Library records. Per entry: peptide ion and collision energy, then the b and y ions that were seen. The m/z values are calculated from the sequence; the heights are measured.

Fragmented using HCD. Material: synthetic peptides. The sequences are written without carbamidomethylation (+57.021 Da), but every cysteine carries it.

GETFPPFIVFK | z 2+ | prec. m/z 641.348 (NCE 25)
147.113 = 1 = y1
187.071 = 9 = b2
288.119 = 18 = b3
294.181 = 2 = y2
375.731 = 1 = y6^2
393.250 = 2 = y3
424.257 = 31 = y7^2
435.187 = 4 = b4
497.792 = 5 = y8^2
506.334 = 1 = y4
532.240 = 1 = b5
548.315 = 1 = y9^2
653.402 = 1 = y5
750.455 = 9 = y6
776.361 = 1 = b7
847.508 = 100 = y7
889.445 = 1 = b8
988.514 = 1 = b9
994.576 = 11 = y8
1095.624 = 7 = y9
1135.582 = 1 = b10

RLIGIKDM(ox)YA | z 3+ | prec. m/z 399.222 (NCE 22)
253.118 = 10 = y2
270.192 = 14 = b2
383.277 = 11 = b3
398.756 = 100 = b7^2
472.273 = 88 = b8^2
553.382 = 24 = b5
553.805 = 59 = b9^2
643.276 = 11 = y5
681.477 = 5 = b6
813.381 = 4 = y7

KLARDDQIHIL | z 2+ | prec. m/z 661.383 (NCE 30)
132.102 = 3 = y1
242.186 = 2 = b2
245.186 = 7 = y2
382.245 = 10 = y3
414.222 = 3 = b7^2
470.764 = 4 = b8^2
539.294 = 100 = b9^2
584.352 = 2 = b5
595.836 = 42 = b10^2
597.336 = 4 = y10^2
623.388 = 2 = y5
699.378 = 7 = b6
827.437 = 7 = b7
940.521 = 24 = b8
1077.580 = 7 = b9